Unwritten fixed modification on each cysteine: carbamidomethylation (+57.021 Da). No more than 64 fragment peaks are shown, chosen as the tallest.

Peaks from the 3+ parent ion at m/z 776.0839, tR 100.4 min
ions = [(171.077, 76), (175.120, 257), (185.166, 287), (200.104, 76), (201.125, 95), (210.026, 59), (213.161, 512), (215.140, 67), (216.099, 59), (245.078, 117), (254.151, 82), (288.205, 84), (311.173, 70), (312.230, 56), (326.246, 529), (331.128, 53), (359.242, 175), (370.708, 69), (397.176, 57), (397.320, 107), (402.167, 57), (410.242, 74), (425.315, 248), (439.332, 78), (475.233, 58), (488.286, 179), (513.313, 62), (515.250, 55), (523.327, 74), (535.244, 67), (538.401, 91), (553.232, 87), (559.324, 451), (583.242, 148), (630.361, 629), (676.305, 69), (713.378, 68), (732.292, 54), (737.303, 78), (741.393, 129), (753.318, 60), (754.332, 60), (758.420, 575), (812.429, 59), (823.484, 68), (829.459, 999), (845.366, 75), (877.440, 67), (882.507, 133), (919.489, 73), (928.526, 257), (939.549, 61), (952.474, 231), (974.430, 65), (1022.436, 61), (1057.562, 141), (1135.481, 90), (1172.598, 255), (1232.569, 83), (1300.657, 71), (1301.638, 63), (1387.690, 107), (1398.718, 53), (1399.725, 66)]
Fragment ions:
  175.12 y1 +R
  288.21 y2 +L
  359.24 y3 +A
  488.29 y4 +E
  559.32 y5 +A
  630.36 y6 +A
  758.42 y7 +Q
  829.46 y8 +A
  928.53 y9 +V
  1057.56 y10 +E
  1172.60 y11 +D
  1300.66 y12 +Q
  1387.69 y13 +S
  213.16 b2 +VL
  326.25 b3 +L
  425.32 b4 +V
  538.40 b5 +L
  939.55 b9
  1398.72 b13
  741.39 y7-17
  370.71 y7-18^2
  812.43 y8-17
  185.17 a2
  397.32 a4
  200.10 int AQ
  215.14 int LT
  216.10 int QS
  245.08 int DE
  331.13 int SQD
  402.17 int TDGQ
  439.33 int LLVL
  1399.73 b13 isotope
Candidates:
1) VLLVLTDGQSQDEVAQAAEALR (prob. 0.99)
Calculated mass: 2325.2176 Da
Precursor mass error: +5.3 ppm
Matched intensity: 73%
Cleavages seen: 17 of 21
From protein: Collagen alpha-6(VI) chain (COL6A6, A6NMZ7)
Protein positions: 1105-1126
Protein's organism: Homo sapiens
Cleavage: one end was not made by the enzyme

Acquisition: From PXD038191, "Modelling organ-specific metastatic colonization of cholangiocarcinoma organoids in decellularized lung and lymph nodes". The analysed material came from Homo sapiens. The proteins had been digested by trypsin. Mass spectrometer Orbitrap Fusion Lumos, fragmentation HCD.